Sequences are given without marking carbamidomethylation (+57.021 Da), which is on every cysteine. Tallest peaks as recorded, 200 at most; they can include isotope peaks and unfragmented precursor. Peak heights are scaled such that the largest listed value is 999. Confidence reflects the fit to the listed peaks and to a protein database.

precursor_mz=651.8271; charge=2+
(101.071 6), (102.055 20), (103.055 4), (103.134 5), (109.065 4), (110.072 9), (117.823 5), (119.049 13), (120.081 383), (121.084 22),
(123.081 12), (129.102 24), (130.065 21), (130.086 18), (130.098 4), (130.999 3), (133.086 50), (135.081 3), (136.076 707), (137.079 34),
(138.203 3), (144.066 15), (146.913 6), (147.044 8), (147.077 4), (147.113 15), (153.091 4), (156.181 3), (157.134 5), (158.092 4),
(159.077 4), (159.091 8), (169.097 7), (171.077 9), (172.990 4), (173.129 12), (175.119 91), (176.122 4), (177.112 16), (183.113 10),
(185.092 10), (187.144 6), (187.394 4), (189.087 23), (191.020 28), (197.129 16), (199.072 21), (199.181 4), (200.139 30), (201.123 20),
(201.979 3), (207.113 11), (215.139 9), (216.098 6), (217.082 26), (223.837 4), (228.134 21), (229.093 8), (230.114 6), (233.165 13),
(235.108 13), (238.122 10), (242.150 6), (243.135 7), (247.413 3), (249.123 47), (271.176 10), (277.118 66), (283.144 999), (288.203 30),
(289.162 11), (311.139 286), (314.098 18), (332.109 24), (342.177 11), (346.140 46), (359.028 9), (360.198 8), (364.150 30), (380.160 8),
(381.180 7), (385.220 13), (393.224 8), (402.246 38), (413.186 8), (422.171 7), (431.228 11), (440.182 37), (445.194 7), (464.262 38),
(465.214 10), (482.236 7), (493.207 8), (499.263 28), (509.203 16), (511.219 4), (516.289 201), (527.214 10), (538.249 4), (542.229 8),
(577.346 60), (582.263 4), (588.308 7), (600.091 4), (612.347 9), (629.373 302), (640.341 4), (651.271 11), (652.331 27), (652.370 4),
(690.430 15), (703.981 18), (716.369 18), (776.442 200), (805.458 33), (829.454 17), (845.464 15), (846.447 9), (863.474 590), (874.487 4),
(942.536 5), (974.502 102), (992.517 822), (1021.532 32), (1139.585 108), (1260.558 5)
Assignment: YFESFINNLR
Conf.: confident
Chemical formula: C61H87N15O17; Calculated mass: 1301.6404 Da; Error: -0.6 ppm; Intensity explained: 85%; Cleavages seen: 9 of 9; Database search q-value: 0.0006; From protein: Keratin, type II cytoskeletal 1 (KRT1, P04264); Measured neutral mass: 1301.640 Da; Residues whose order the peaks leave open: none
Assignments: imm E = 102.06 | imm F = 120.08 | imm F iso1 = 121.08 | imm Y = 136.08 | imm Y iso1 = 137.08 | y1-NH3 = 158.09 | y1 = 175.12 | y1 iso1 = 176.12 | internal ES-CO = 189.09 | internal ES-H2O = 199.07 | internal IN-CO = 200.14 | internal SF-CO = 207.11 | internal ES = 217.08 | internal IN = 228.13 | internal NN = 229.09 | internal SF = 235.11 | internal FE-CO = 249.12 | y2-NH3 = 271.18 | internal FE = 277.12 | a2 = 283.14 | y2 = 288.20 | b2 = 311.14 | internal INN = 342.18 | internal FES-H2O = 346.14 | internal FES = 364.15 | y3-NH3 = 385.22 | y3 = 402.25 | b3-H2O = 422.17 | b3 = 440.18 | y4-NH3 = 499.26 | b4-H2O = 509.20 | internal FESF = 511.22 | y4 = 516.29 | b4 = 527.21 | y5-NH3 = 612.35 | y5 = 629.37 | y6 = 776.44 | y7-H2O = 845.46 | y7-NH3 = 846.45 | y7 = 863.47 | y8-H2O = 974.50 | y8 = 992.52 | y9 = 1139.59

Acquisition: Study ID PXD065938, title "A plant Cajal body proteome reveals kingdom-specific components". Species of origin: Nicotiana benthamiana. The sample: material: leaf; extract: streptavidin-enriched biotinylated proteins; treatment: biotin labelling; method: Q Exactive HF, top7; pooled peak list. Enzyme used for proteolysis: trypsin. Multiply charged fragments may be listed at their singly charged m/z, since the data were charge-deconvoluted.